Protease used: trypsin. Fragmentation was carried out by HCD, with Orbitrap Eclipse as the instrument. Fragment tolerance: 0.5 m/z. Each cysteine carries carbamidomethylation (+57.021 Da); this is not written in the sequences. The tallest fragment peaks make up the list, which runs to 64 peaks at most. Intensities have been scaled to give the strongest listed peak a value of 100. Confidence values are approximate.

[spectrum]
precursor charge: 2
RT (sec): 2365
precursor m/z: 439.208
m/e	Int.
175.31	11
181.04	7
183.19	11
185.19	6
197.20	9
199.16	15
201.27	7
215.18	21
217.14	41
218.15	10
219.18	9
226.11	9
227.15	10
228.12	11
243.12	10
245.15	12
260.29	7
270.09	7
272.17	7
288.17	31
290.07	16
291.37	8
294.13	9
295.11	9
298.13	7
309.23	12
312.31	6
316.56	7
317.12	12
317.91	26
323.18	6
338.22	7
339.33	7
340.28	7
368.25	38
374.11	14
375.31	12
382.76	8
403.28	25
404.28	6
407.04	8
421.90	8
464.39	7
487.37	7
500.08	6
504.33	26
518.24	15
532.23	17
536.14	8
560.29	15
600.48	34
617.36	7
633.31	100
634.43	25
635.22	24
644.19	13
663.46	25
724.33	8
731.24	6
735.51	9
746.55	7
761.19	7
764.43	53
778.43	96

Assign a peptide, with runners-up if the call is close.
MIEEGGNK
Estimated confidence: 0.98
Close rivals: none close

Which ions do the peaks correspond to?
504.33 → y5
633.31 → y6
746.55 → y7
245.15 → b2
374.11 → b3
560.29 → b5
617.36 → b6
731.24 → b7
243.12 → y2-H2O
487.37 → y5-NH3
227.15 → b2-H2O
217.14 → a2
634.43 → y6 M+1

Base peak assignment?
m/z 633.31 = y6; the last 6 residues (EEGGNK), charge 1+.

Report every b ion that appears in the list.
b2, b3, b5, b6 and b7.